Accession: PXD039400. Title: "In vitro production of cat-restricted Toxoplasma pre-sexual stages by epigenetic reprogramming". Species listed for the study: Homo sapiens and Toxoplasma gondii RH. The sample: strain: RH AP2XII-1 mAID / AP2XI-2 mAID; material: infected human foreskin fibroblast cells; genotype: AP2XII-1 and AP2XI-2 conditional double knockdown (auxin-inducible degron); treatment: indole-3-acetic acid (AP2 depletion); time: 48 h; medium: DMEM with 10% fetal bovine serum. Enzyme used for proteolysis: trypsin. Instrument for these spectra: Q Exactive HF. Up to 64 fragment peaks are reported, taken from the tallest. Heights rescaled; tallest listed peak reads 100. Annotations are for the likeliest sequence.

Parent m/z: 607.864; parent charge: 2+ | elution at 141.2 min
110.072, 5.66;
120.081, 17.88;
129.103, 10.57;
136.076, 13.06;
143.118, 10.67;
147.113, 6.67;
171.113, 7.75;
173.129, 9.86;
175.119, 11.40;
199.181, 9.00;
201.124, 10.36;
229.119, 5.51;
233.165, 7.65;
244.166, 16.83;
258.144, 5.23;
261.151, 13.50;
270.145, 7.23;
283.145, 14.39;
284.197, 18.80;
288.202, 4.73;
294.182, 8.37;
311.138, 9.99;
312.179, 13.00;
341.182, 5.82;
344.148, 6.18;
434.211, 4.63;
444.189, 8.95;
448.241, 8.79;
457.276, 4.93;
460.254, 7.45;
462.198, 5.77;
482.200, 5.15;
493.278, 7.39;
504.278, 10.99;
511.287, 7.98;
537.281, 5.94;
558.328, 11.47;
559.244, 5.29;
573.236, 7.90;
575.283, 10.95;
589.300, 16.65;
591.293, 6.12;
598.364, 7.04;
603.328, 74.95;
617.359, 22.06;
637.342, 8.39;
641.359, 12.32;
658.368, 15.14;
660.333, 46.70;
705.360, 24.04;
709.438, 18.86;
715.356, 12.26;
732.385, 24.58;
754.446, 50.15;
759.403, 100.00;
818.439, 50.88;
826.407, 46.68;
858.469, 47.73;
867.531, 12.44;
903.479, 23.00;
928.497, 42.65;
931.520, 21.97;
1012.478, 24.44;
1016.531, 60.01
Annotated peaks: y_1 = 147.113, y_2 = 244.166, y_5 = 457.276, y_6 = 558.328, y_7 = 705.360, y_8 = 818.439, y_9 = 931.520, b_2 = 171.113, b_3 = 284.197, y_1-H2O = 129.103, y_7-CH4SO = 641.359, y_8-CH4SO = 754.446, y_9-CH4SO = 867.531, a_2 = 143.118
Candidate: GILLLM[Oxidation]TGGVPK
Match probability: 0.99
Calculated monoisotopic mass: 1213.7104 Da | Share of listed intensity explained: 23% | Organism: Toxoplasma gondii | Precursor neutral mass: 1213.713 Da | Order not fixed by the main ion series: G1-I2, G8-V10